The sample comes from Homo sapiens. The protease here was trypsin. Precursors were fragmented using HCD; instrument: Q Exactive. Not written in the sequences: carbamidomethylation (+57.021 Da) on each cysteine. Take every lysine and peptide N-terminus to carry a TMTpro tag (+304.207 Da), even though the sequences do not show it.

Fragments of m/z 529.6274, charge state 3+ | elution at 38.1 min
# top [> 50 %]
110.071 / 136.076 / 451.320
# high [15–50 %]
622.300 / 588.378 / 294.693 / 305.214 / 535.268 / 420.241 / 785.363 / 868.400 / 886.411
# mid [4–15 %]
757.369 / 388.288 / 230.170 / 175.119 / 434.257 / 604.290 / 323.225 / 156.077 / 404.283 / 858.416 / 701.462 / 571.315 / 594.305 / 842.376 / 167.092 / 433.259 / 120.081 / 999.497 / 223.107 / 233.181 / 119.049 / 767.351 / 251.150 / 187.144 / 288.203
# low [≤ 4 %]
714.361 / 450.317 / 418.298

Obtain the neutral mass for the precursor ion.
Neutral mass: 1585.860 Da; formula: (m/z − 1.00728) × 3.

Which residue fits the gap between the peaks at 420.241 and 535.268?
They sit 115.027 apart, and that matches aspartate (D) (residue mass 115.027).

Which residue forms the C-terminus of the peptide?
That is lysine (K).

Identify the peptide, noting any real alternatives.
1. N(deam)DSYTLHK	secure, 99%

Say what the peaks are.
m/z 451.320: y1
m/z 588.378: y2
m/z 294.693: y2²⁺
m/z 701.462: y3
m/z 420.241: b1
m/z 535.268: b2
m/z 622.300: b3
m/z 785.363: b4
m/z 886.411: b5
m/z 999.497: b6
m/z 604.290: b3-H2O
m/z 767.351: b4-H2O
m/z 868.400: b5-H2O
m/z 594.305: a3
m/z 757.369: a4
m/z 858.416: a5
m/z 251.150: int(LH)
m/z 110.071: imm H
m/z 136.076: imm Y
m/z 305.214: tag ion